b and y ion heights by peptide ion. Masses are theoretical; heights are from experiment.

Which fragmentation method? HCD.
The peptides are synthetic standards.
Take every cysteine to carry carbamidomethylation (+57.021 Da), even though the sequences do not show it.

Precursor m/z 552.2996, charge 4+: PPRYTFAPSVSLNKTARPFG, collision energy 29
687.380 1000 y13^2+
703.713 634 y19^3+
648.346 445 y6
417.219 427 b7^2+
458.589 385 y13^3+
722.899 289 y14^2+
833.430 282 b7
638.854 222 y12^2+
762.393 176 b6
381.700 174 b6^2+
602.311 159 b11^2+
547.299 137 y5
776.441 135 y7
595.338 124 y11^2+
890.484 119 y8
545.804 97 y10^2+
509.261 85 b9^2+
615.325 79 b5
308.166 77 b5^2+
320.160 74 y3
715.875 65 b13^2+
388.724 61 y7^2+
476.262 60 y4
619.328 57 y17^3+
502.288 52 y9^2+
520.284 47 b14^3+

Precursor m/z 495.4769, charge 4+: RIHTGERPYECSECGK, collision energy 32
736.301 1000 y12^2+
204.129 735 b3^2+
204.134 735 y2
496.233 724 b12^3+
786.825 657 y13^2+
620.315 620 b10^2+
407.251 605 b3
580.240 542 y5
364.165 514 y3
740.270 318 y6
270.192 301 b2
413.879 238 b10^3+
808.368 209 b13^2+
493.208 203 y4
743.846 196 b12^2+
707.790 183 y11^2+
147.113 181 y1
555.794 157 b9^2+
700.330 151 b11^2+
254.653 143 b4^2+
370.639 109 y6^2+
467.223 90 b11^3+
643.269 84 y10^2+
425.736 54 b7^2+
869.313 52 y7
565.218 50 y9^2+
539.248 41 b13^3+
290.623 37 y5^2+
524.885 34 y13^3+
1129.429 31 y9
570.572 31 y14^3+
283.164 30 b5^2+

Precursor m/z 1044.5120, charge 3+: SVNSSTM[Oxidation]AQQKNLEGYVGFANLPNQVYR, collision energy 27
776.405 1000 y6
1278.637 724 y22^2+
1278.659 724 y11
1003.532 309 y8
1074.569 268 y9
1377.727 182 y12
1221.637 170 y10
889.489 162 y7
1178.547 127 b11
1178.566 127 b22^2+
338.182 114 y2
703.341 101 b13^2+
877.904 88 b16^2+
796.373 81 b15^2+
175.119 79 y1
767.862 66 b14^2+
187.108 66 b2
437.251 64 y3
922.393 54 b9
1597.812 52 y14
927.439 44 b17^2+
1534.717 43 b14
1041.542 41 y18^2+
955.949 41 b18^2+
388.706 38 y6^2+
723.298 37 b7
388.183 37 b4
301.151 33 b3

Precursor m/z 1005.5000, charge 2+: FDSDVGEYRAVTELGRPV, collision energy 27
874.452 1000 y16^2+
773.423 625 y14^2+
898.434 330 b16^2+
630.857 179 y11^2+
541.346 88 y5
215.139 85 y2
941.541 41 y9
723.889 30 y13^2+
771.436 30 y7
1469.654 28 b13
1069.458 22 b9
830.936 16 y15^2+
428.262 16 y4

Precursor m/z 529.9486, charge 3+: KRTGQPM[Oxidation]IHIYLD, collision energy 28
671.358 1000 b11^2+
589.827 660 b10^2+
533.285 526 b9^2+
134.045 331 y1
727.900 312 b12^2+
247.129 306 y2
571.331 98 b5
509.257 72 y8^2+
410.192 35 y3
286.169 27 b5^2+
408.213 27 b7^2+
1017.507 16 y8
928.503 16 b8
464.755 16 b8^2+
773.419 15 y6
660.335 14 y5
334.696 10 b6^2+

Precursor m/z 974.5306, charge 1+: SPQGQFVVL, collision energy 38
498.231 1000 b5
370.172 753 b4
185.092 582 b2
313.151 549 b3
645.299 548 b6
744.367 150 b7
231.170 121 y2

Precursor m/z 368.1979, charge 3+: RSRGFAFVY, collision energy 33
411.722 1000 b7^2+
182.081 692 y1
338.188 668 b6^2+
675.369 163 b6
822.437 156 b7
302.669 93 b5^2+
461.256 76 b8^2+
229.135 26 b4^2+
604.331 26 b5
200.624 24 b3^2+
281.150 15 y2
400.242 10 b3
244.140 6 b2

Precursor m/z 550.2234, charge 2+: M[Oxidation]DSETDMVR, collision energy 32
837.377 1000 y7
621.302 859 y5
263.070 667 b2
750.345 572 y6
405.228 450 y3
952.404 436 y8
520.255 358 y4
175.119 313 y1
274.187 173 y2
350.102 133 b3
479.144 27 b4
311.155 14 y5^2+